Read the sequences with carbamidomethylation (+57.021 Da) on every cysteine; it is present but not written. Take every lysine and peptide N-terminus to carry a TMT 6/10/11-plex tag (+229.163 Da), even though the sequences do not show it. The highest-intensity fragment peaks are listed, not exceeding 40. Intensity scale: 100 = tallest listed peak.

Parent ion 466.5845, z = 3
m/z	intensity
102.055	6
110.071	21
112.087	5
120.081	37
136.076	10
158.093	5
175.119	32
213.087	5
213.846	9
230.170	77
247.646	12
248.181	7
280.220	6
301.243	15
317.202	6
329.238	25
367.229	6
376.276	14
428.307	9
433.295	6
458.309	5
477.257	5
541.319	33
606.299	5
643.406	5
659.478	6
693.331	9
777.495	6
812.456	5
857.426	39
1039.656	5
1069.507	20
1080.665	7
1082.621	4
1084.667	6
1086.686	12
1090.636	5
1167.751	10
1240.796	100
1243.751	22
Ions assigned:
  175.119 y1
  247.646 y3++
  857.426 y6
  1069.507 y8
  329.238 b1
  541.319 b3
  158.093 y1-NH3
  477.257 y3-NH3
  606.299 y4-NH3
  693.331 y5-NH3
  301.243 a1
  102.055 immonium E
  112.087 immonium R-NH3
  120.081 immonium F
  136.076 immonium Y
  230.170 tag ion
Putative peptide: VPDFSEYRR - 98%
Modified residues: only the fixed ones
Formula: C60[13C]4H97N16[15N]O18
Precursor error: +1.0 ppm
Backbone bonds with an ion: 4 of 8
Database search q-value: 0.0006
Order not fixed by the main ion series: P2-D3, F4-E6, Y7-R8

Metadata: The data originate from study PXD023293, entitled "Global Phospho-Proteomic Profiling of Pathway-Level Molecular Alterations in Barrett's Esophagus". Sample source (organism): Homo sapiens. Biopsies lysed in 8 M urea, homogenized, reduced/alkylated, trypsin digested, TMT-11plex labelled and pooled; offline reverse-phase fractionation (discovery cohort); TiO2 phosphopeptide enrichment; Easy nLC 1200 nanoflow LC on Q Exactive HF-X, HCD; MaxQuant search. Recorded for this sample: material: esophageal biopsy; multiplexed: Barrett's esophagus, paired adjacent normal and non-Barrett's control biopsies. Protease used: trypsin. Acquisition was done on Q Exactive HF-X. Fragment peaks have been charge-reduced to 1+ wherever their charge could be determined.